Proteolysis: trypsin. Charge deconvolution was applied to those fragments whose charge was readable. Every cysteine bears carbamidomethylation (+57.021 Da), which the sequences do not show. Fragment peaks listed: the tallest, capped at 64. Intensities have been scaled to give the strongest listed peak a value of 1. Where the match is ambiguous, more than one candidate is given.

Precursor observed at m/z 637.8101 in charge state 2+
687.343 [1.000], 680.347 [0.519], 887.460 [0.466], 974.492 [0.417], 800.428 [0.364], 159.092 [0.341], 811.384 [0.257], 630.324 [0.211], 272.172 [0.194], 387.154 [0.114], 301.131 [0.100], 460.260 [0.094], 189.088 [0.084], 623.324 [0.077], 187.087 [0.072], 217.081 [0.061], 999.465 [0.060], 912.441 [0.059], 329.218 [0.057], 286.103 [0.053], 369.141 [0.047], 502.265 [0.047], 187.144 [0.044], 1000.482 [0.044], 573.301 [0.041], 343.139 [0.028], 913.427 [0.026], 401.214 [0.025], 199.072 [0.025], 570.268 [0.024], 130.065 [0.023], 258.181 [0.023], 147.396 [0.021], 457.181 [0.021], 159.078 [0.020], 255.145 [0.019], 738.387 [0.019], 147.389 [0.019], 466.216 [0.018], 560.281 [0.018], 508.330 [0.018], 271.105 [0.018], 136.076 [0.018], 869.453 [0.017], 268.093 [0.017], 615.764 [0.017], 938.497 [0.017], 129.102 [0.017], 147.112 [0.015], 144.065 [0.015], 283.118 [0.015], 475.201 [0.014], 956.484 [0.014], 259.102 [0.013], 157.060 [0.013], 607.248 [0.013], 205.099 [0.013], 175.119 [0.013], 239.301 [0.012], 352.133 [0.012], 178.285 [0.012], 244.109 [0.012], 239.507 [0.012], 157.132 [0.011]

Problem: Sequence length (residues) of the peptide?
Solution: Length: 13 residues.

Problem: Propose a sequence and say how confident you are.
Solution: GGWSSLGGATEPR (prob. 0.99)

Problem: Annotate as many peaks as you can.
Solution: W immonium at 159.09, y1 at 175.12, int(GW) at 244.11, y2-NH3 at 255.15, y2 at 272.17, b3-H2O at 283.12, b3 at 301.13, y3 at 401.21, b5-H2O at 457.18, b5 at 475.20, y4 at 502.27, b6-H2O at 570.27, y5 at 573.30, y6 at 630.32, y7 at 687.34, y8 at 800.43, y9-H2O at 869.45, y9 at 887.46, y10-H2O at 956.48, y10 at 974.49

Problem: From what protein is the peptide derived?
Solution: ADP-ribosylation factor GTPase-activating protein 1-like (LOC113503799, A0A7E5WLY1, Trichoplusia ni), residues 253 to 265 (not unique: other genes encoding it, 1).

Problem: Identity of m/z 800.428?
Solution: mz=800.428; ion=y8; description=the last 8 residues (LGGATEPR), charge 1+